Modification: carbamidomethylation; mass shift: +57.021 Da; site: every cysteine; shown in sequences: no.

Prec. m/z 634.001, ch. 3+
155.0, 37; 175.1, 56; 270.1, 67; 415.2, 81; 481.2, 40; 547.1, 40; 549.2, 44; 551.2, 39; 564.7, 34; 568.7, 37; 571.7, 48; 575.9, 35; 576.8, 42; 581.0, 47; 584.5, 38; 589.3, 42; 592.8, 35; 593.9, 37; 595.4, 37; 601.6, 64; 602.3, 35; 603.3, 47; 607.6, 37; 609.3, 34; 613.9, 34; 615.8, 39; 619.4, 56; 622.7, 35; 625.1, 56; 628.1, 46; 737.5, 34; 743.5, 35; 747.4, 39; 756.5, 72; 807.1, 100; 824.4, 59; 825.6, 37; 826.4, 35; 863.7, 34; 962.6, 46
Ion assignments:
y1+ +K[+8.0142] 155.0
y3+ +PY 415.2
y4+ +K[+8.0142] 551.2
y6+ +GE 737.5
y7+ +S 824.4
y8++ +H 481.2
y13++ 756.5
y14++ +T 807.1
y15++ +L 863.7
b2+ +SS 175.1
b14++ 743.5
precursor-H2O+++ 628.1
y7+ M+1 825.6
Top hit: SSLTTHQAIHSGEK[+8.0142]PYK[+8.0142] (99%)
Modified residues: a heavy SILAC label on K14 and a heavy SILAC label on K17; Elemental formula: C70[13C]12H130N20[15N]4O27; Calculated mass: 1898.9821 Da; Intensity explained: 37%; Backbone bonds with an ion: 9 of 16; Measured neutral mass: 1898.981 Da; Residues whose order the peaks leave open: T5-I9, G12-E13, P15-Y16

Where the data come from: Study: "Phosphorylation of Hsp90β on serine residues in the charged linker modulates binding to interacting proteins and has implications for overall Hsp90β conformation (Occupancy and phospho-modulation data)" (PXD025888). The sample was sourced from Homo sapiens. Instrument | Orbitrap Fusion. Fragment m/z values are accurate only to about 0.5.